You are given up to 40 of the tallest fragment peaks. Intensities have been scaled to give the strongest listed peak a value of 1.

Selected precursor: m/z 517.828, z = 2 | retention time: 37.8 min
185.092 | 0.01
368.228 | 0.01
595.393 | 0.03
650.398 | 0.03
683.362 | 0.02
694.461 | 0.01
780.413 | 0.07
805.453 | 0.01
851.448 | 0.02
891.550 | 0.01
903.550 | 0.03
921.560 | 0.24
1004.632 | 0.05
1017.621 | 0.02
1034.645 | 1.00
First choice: SPRVPLPRL (prob. 90%)
Elemental formula: C47H83N15O11
Monoisotopic mass: 1033.6396 Da
Cleavages seen: 5 of 8
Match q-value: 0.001
Neutral mass: 1033.641 Da
Peaks accounted for: 185.092 b2, 368.228 y3-NH3, 595.393 y5, 650.398 b6, 694.461 y6, 903.550 b8, 1034.645 prec

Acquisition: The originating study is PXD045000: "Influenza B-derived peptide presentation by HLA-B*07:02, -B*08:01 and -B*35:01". The analysed material came from Homo sapiens. Cryomilled cell lysis, HLA-I immunoaffinity purification with W6/32, acid elution, RP-HPLC fractionation pooled into 9 pools, iRT peptides spiked; DDA LC-MS/MS on Q Exactive Plus. Conditions of this sample: strain: C1R.B*07:02; material: B-lymphoblastoid cells; genotype: transfected with HLA-B*07:02; treatment: uninfected; extract: HLA class I peptides immunopurified with W6/32 antibody; fraction: pool 1. Proteolytic digestion was not part of the sample preparation.